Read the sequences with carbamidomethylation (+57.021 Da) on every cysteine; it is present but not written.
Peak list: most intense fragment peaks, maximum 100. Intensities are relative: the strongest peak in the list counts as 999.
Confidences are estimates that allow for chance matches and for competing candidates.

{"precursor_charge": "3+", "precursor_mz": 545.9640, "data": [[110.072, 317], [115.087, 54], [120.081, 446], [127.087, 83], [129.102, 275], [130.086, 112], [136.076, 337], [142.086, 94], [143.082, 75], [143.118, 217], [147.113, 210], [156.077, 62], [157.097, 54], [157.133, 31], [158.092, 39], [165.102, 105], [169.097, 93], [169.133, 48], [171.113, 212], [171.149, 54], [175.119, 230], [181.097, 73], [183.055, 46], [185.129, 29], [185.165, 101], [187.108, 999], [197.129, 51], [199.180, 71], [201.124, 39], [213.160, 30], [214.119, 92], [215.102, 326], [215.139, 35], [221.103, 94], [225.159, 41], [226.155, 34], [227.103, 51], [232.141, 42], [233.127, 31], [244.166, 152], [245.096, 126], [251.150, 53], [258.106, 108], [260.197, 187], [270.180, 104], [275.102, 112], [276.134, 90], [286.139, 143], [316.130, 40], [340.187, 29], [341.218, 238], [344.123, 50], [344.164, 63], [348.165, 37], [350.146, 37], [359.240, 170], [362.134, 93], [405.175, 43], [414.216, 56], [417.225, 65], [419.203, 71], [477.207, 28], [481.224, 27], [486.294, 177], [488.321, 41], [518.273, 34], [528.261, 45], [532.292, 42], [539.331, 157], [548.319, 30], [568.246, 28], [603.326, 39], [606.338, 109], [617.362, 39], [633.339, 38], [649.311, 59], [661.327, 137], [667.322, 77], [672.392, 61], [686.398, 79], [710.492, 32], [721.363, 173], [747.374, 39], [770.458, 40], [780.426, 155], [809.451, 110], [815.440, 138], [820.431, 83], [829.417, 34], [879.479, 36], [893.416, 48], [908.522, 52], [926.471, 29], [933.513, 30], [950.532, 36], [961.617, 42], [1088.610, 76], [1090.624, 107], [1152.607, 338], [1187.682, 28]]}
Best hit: DVAVVPM[+15.9949]VHSVPELK (99%)
Chemical formula: C73H122N18O22S | Mass error: -0.0 ppm | Intensity explained: 36% | Neutral mass: 1634.870 Da | Order not fixed by the main ion series: D1-V2, P6-M7, S10-V11, P12-E13
Labelled peaks: imm(H) = 110.072; y1-H2O+ = 129.102; y1-NH3+ = 130.086; y1+ = 147.113; a2+ = 187.108; b2+ = 215.102; y2+ = 260.197; internal-VAV = 270.180; b3+ = 286.139; internal-PEL = 340.187; internal-VPM[+15.9949] = 344.164; internal-PM[+15.9949]VH = 481.224; y4+ = 486.294; internal-PM[+15.9949]VHSV = 667.322; y6+ = 672.392; y7+ = 809.451; y8+ = 908.522; y10-CH4SO+ = 1088.610; y10+ = 1152.607; y11-CH4SO+ = 1187.682

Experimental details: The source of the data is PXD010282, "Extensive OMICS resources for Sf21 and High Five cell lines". Species listed for the study: Spodoptera frugiperda and Trichoplusia ni. Recorded for this sample: strain: Sf21; material: cells; extract: tryptic peptides, high pH reversed-phase prefractionated; method: MaxQuant Andromeda peak list, HCD FTMS. The digesting enzyme was trypsin. Note that fragments of known charge are reported as if singly charged.